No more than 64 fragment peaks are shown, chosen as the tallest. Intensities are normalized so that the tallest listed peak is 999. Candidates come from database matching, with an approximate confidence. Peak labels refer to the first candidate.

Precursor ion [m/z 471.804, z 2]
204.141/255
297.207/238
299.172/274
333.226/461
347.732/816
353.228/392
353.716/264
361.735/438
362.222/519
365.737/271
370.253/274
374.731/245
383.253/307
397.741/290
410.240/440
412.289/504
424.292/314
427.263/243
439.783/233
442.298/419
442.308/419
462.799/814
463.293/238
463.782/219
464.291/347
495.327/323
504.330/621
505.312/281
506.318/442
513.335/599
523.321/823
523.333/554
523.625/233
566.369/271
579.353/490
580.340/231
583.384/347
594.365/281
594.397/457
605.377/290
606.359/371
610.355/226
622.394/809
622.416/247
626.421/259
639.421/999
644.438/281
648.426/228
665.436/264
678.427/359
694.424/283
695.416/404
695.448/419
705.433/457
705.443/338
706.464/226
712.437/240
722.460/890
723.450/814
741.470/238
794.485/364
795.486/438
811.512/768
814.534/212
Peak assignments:
mz,ion
644.438,y6
814.534,y8 +GL
299.172,b3 +QGL
427.263,b4 +K
639.421,b6 +LV
811.512,b8 +TA
626.421,y6-H2O
370.253,y7-H2O^2
410.240,b4-NH3
523.321,b5-NH3
622.394,b6-NH3
722.460,b7-H2O
723.450,b7-NH3
361.735,b7-H2O^2
362.222,b7-NH3^2
794.485,b8-NH3
397.741,b8-NH3^2
462.799,p-H2O^2
463.293,p-NH3^2
Ranking: {"QGLKLVTAL": 0.98}
Calculated mass: 941.5910 Da | Explained intensity: 38% | Taxon: Mus musculus | Residues whose order the peaks leave open: G2-L3, L5-V6, T7-A8

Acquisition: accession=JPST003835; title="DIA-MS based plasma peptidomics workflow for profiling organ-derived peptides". Sample origin: Mus musculus. Conditions of this sample: material: plasma; extract: endogenous peptide extract. The spectra come from peptides that were not subjected to protease digestion. The experiment used timsTOF HT as its mass spectrometer.